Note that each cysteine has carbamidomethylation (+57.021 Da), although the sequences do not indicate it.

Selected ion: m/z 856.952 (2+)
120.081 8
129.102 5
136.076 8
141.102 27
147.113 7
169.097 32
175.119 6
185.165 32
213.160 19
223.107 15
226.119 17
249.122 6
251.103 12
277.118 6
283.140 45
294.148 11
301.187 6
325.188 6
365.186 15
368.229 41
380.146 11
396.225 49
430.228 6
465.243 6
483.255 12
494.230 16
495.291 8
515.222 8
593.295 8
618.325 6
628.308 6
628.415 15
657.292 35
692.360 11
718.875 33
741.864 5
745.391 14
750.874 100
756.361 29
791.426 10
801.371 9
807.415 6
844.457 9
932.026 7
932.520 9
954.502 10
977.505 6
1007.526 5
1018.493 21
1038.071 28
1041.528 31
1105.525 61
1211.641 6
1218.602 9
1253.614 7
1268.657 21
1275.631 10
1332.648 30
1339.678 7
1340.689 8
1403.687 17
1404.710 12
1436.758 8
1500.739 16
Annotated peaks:
mz,ion
147.113,y1
294.148,y2
365.186,y3
494.230,y4
657.292,y5
756.361,y6
1018.493,y8
1105.525,y9
1218.602,y10
1275.631,y11
1332.648,y12
1403.687,y13
1500.739,y14
750.874,y14++
807.415,y15++
213.160,b2
495.291,b6
129.102,y1-H2O
277.118,y2-NH3
301.187,y3-CH4SO
430.228,y4-CH4SO
593.295,y5-CH4SO
692.360,y6-CH4SO
791.426,y7-CH4SO
1041.528,y9-CH4SO
1268.657,y12-CH4SO
718.875,y14-CH4SO++
741.864,y14-H2O++
185.165,a2
141.102,PA-CO internal
169.097,PA internal
223.107,SY-CO internal
226.119,PAG internal
251.103,SY internal
283.140,PAGG internal
396.225,PAGGI internal
483.255,PAGGIS internal
136.076,immonium Y
Interpretation: VLPAGGISYVVYEAM[+15.9949]K (confidence 99%)
Mods: oxidation on M15
Chemical formula: C79H125N17O23S
Intensity explained: 76%
Bonds covered: 14 of 15
Order not fixed by the main ion series: Y9-V10

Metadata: Biological source: Homo sapiens. Protease for the digest: trypsin. Acquired with HCD fragmentation.